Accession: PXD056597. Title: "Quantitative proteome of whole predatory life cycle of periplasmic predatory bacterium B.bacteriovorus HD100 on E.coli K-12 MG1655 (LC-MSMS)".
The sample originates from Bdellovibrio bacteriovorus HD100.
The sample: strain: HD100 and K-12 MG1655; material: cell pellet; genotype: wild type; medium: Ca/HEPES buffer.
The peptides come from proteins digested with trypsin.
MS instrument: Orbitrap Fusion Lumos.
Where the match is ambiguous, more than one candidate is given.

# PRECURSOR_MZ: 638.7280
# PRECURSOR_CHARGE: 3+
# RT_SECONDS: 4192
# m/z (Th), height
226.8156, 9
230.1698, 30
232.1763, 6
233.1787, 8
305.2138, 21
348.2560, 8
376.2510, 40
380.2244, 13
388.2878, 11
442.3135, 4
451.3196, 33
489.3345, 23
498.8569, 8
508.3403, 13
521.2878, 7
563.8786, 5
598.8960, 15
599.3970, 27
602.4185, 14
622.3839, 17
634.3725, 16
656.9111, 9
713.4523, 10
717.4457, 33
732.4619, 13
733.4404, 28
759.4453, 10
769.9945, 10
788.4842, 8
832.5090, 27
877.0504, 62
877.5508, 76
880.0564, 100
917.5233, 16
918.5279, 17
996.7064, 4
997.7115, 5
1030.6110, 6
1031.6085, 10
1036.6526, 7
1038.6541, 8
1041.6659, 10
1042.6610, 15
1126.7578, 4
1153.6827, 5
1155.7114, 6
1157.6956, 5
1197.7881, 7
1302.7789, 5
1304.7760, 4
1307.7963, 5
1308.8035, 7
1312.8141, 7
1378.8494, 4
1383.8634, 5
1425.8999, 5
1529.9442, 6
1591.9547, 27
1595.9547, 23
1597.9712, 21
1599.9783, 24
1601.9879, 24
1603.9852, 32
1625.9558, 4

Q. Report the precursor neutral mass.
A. In daltons, 1913.162, from (m/z − 1.00728) × 3.

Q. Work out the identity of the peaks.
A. 451.3196 y1, 733.4404 b4, 832.5090 b5, 305.2138 intact tag, 622.3839 y3, 634.3725 b3, 380.2244 y4++, 508.3403 y2, 759.4453 y4, 521.2878 b2

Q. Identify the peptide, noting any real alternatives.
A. {"[+304.2071]-SEIVVPLIHNGK[+304.2071]": "99%"}
Apparently also in the isolation window: [+304.2071]-ALLDAELK[+304.2071]K[+304.2071] [z=3] - 489.3345 b2, 602.4185 b3, 717.4457 b4, 788.4842 b5, 917.5233 b6, 996.7064 y3, 1030.6110 b7